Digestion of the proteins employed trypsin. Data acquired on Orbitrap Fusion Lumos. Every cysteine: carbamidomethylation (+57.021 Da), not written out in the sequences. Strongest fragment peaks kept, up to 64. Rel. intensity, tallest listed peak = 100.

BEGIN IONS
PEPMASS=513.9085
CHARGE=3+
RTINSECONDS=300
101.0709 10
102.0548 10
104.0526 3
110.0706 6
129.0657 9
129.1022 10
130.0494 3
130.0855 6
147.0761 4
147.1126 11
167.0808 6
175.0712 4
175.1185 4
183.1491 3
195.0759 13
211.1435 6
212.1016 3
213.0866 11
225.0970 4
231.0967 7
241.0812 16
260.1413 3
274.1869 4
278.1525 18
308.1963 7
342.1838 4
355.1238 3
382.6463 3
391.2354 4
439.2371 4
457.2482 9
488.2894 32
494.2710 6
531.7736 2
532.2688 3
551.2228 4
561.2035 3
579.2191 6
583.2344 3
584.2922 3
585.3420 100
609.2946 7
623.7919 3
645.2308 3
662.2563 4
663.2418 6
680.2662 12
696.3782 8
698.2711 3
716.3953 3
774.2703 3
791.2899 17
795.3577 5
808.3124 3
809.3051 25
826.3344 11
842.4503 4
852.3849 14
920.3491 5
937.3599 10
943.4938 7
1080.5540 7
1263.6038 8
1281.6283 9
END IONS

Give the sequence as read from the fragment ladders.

For precursor m/z 513.9085 and charge 3+: neutral mass 1538.704 Da.

The y series is read from the C-terminus and starts from water plus a proton (19.018):
y1 147.1126: +128.0948 = K
y2 278.1525: +131.0399 = M
y3 391.2354: +113.0829 = L/I
y4 488.2894: +97.0540 = P
y5 585.3420: +97.0526 = P
y7 842.4503: +257.1083 = a gap that fits A + W, or E + Q (order open)
y8 943.4938: +101.0435 = T
y9 1080.5540: +137.0602 = H
y11 1281.6283: +201.0743 = a gap that fits N + S (order open)
Difference between MH+ and the last y ion: 258.08 = possibly E + E

Together the steps give {258.08}{201.0743}HT{257.1083}PPLMK, with each open stretch written as its mass. Read L as L or I.

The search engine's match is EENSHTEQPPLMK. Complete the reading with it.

EE accounts for the 258.08 gap (calc. 258.085).
NS accounts for the 201.0743 gap (calc. 201.075).
EQ accounts for the 257.1083 gap (calc. 257.101).
The peptide's calculated mass is 1538.704 Da.

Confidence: high, 99%
Matched peaks:
imm(Q): 101.0709
a1: 102.0548
imm(M): 104.0526
imm(H): 110.0706
y1-18: 129.1022
y1-17: 130.0855
y1: 147.1126
PL-28 internal: 183.1491
PL internal: 211.1435
SH internal: 225.0970
a2: 231.0967
b2-18: 241.0812
y2-18: 260.1413
y2: 278.1525
PPL internal: 308.1963
PLM internal: 342.1838
b3-18: 355.1238
y3: 391.2354
PPLM internal: 439.2371
y4: 488.2894
y9-18^2+: 531.7736
y9-17^2+: 532.2688
b5-18: 579.2191
y10^2+: 584.2922
y5: 585.3420
b6-18: 680.2662
y6-17: 696.3782
b6: 698.2711
b7-18: 809.3051
y7: 842.4503
b8-18: 937.3599
y8: 943.4938
y9: 1080.5540
y11-18: 1263.6038
y11: 1281.6283